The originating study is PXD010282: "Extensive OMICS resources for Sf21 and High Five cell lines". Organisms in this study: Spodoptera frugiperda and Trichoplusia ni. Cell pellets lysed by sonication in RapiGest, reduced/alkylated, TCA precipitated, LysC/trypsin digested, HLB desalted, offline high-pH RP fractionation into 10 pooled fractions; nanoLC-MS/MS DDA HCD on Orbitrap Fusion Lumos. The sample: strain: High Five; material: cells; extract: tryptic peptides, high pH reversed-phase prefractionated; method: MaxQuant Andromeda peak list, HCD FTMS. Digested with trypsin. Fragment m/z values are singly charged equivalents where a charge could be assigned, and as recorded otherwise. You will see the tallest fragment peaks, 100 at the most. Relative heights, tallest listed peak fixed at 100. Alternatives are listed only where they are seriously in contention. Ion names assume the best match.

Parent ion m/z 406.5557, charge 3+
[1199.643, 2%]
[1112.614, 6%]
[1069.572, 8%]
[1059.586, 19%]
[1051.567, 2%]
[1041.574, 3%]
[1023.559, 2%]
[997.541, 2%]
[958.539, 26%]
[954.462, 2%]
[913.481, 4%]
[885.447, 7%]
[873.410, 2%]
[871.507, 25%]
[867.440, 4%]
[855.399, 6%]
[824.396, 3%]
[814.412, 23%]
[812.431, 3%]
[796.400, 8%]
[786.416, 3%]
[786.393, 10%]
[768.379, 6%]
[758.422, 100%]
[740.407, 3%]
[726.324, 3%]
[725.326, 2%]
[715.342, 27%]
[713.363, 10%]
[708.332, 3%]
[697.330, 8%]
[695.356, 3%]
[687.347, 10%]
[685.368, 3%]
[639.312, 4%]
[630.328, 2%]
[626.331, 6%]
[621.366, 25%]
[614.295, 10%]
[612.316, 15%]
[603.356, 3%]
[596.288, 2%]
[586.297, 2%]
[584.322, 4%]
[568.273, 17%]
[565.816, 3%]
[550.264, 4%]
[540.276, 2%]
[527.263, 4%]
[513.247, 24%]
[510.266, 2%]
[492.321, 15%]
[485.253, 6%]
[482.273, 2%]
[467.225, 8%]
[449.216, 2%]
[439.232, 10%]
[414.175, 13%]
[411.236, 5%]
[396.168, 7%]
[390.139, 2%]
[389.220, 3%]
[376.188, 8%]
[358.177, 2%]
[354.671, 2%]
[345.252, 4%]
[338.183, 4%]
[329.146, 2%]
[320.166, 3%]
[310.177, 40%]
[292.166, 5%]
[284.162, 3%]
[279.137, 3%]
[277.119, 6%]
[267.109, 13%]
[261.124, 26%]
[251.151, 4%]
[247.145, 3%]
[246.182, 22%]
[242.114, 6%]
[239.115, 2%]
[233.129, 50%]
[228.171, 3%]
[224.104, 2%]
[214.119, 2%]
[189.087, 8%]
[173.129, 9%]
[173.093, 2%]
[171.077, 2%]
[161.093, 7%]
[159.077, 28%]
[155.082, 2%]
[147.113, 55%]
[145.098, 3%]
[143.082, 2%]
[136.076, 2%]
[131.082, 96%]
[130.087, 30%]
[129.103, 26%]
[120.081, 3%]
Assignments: 147.113 = y1 +K | 246.182 = y2 +V | 345.252 = y3 +V | 173.129 = y3 2+ | 492.321 = y4 +F | 621.366 = y5 +E | 758.422 = y6 +H | 871.507 = y7 +I | 958.539 = y8 +S | 1059.586 = y9 +T | 565.816 = y10 2+ +A | 159.077 = b2 +SA | 873.410 = b8 | 129.103 = y1-H2O | 130.087 = y1-NH3 | 228.171 = y2-H2O | 603.356 = y5-H2O | 740.407 = y6-H2O | 1041.574 = y9-H2O | 1112.614 = y10-H2O | 242.114 = b3-H2O | 329.146 = b4-H2O | 708.332 = b7-H2O | 354.671 = b7-H2O 2+ | 855.399 = b8-H2O | 954.462 = b9-H2O | 131.082 = a2 | 145.098 = int AT-CO | 155.082 = int AT-H2O | 161.093 = int TS-CO | 171.077 = int TS-H2O | 173.093 = int AT | 189.087 = int TS | 239.115 = int HE-CO | 247.145 = int FV | 251.151 = int IH | 267.109 = int HE | 277.119 = int EF | 338.183 = int SIH | 358.177 = int EFV-H2O | 376.188 = int EFV | 396.168 = int HEF-H2O | 414.175 = int HEF | 439.232 = int TSIH | 467.225 = int SIHE | 513.247 = int HEFV | 527.263 = int IHEF | 120.081 = immonium F
Match: SATSIHEFVVK (confidence 0.99)
Elemental formula: C55H88N14O17
Theoretical neutral mass: 1216.6452 Da
Precursor error: +0.1 ppm
Share of listed intensity explained: 63%
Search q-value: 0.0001
Source protein: Glutathione peroxidase (LOC113505219, A0A7E5WTY5)
Residues whose order the peaks leave open: none